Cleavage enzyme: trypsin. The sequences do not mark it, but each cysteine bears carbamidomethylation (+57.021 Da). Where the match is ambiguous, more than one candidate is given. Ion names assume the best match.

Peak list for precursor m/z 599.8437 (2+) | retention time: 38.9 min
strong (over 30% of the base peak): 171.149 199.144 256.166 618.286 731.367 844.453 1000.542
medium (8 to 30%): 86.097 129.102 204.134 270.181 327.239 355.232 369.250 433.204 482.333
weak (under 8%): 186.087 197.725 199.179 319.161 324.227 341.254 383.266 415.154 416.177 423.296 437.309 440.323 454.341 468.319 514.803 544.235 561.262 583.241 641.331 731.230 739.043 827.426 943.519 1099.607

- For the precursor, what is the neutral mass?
  1197.673 Da, from (m/z − 1.00728) × 2.

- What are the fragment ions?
  y2	204.13
y3	319.16
y4	433.20
y5	561.26
y6	618.29
y7	731.37
y8	844.45
y9	943.52
y10	1000.54
y11	1099.61
b2	199.14
b3	256.17
b4	355.23
b5	468.32
y1-H2O	129.10
y4-NH3	416.18
y5-NH3	544.24
y8-NH3	827.43
a2	171.15
a4	327.24
a5	440.32
GQ internal	186.09
GVL internal	270.18
VGVL internal	369.25
GVLL internal	383.27
GQND internal	415.15
immonium L/I	86.10

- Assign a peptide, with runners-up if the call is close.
  1) VVGVLLGQNDGK	confident

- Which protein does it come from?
  MPN domain-containing protein (SMACR_02307, A0A8S9A0N4), residues 43 to 54.

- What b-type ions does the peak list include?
  b2, b3, b4 and b5.

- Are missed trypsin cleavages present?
  No.